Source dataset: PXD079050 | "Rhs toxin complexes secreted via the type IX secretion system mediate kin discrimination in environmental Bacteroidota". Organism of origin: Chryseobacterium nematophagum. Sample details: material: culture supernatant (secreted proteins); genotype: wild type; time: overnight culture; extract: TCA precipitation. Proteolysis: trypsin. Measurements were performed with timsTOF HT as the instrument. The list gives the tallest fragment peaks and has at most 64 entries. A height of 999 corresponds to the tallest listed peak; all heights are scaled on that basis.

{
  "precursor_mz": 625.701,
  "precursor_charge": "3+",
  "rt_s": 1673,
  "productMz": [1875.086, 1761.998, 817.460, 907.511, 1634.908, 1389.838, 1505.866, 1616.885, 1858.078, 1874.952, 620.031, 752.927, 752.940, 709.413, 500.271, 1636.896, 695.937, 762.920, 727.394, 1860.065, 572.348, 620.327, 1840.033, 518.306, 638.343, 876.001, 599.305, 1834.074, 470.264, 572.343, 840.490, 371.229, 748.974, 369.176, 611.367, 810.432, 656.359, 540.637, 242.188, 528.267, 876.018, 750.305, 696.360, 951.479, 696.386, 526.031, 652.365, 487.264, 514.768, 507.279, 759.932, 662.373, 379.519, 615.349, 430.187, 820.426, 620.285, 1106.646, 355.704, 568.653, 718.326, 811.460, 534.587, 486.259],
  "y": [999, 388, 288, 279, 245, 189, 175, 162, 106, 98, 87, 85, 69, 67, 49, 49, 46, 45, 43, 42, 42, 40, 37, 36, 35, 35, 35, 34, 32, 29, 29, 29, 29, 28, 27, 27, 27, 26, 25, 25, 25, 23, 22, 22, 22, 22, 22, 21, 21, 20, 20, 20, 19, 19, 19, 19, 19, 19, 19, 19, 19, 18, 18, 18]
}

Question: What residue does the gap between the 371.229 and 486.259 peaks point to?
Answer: The separation is 115.030, consistent with asparagine (N) with deamidation at residue mass 115.027.

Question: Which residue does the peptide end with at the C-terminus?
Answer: It is arginine (R).

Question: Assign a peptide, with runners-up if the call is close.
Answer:
1) LKEN[Deamidated]GLLAKPTHGNIIR (prob. 0.99)

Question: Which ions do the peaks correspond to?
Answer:
- 242.188: b2
- 371.229: b3
- 486.259: b4
- 518.306: y9++
- 572.348: y5
- 620.031: prec-NH3+++
- 638.343: b6-H2O
- 652.365: b12++
- 656.359: b6
- 709.413: y6
- 752.927: y14++
- 817.460: y15++
- 840.490: b8
- 907.511: y8
- 1106.646: y10
- 1389.838: y13
- 1616.885: y15-NH3
- 1761.998: y16
- 1875.086: prec

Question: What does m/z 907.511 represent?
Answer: m/z 907.511 is labelled y8, which refers to the last 8 residues (PTHGNIIR), charge 1+.